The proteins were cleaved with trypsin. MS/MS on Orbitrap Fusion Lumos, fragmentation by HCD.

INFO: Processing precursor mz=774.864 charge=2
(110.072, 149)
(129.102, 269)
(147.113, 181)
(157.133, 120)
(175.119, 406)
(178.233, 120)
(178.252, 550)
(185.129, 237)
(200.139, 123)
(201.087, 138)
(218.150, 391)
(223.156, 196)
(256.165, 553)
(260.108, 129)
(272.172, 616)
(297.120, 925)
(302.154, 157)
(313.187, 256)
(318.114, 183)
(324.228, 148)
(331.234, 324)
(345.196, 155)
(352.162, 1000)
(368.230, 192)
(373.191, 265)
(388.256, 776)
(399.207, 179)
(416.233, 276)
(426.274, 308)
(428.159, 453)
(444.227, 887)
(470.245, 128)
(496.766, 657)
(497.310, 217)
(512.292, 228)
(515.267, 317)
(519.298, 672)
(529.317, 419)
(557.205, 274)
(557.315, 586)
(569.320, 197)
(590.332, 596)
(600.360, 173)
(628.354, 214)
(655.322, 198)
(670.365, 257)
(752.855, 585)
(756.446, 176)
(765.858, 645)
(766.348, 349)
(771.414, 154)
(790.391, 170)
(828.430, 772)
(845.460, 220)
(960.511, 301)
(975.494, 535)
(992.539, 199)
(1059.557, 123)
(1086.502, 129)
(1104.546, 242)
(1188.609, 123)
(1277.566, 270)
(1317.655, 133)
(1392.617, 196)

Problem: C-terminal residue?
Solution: Arginine [R].

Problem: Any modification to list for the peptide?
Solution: Yes, it is modified: cyclisation to pyroglutamate on the N-terminus.

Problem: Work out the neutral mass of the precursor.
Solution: In daltons, 1547.713, from (m/z − 1.00728) × 2.

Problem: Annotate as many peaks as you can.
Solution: [(175.119, "y(1)"), (272.172, "y(2)"), (297.120, "b(3)"), (318.114, "int(GME)"), (428.159, "b(4)"), (496.766, "y(9)++"), (557.205, "b(5)"), (569.320, "y(5)-NH3"), (655.322, "y(12)++"), (670.365, "y(6)-NH3"), (765.858, "precursor-H2O++"), (766.348, "precursor-NH3++"), (771.414, "y(7)-NH3"), (828.430, "y(8)-NH3"), (845.460, "y(8)"), (975.494, "y(9)-NH3"), (992.539, "y(9)"), (1104.546, "y(10)-NH3"), (1277.566, "b(12)")]

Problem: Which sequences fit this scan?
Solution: (pyro)-QQGMEFGTTTGRPR
Est. probability: 0.99

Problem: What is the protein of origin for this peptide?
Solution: Adenylosuccinate synthetase (purA, Q2RG43), residues 291 to 304; number of other genes with the same peptide: 1.

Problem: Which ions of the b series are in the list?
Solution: b3, b4, b5 and b12.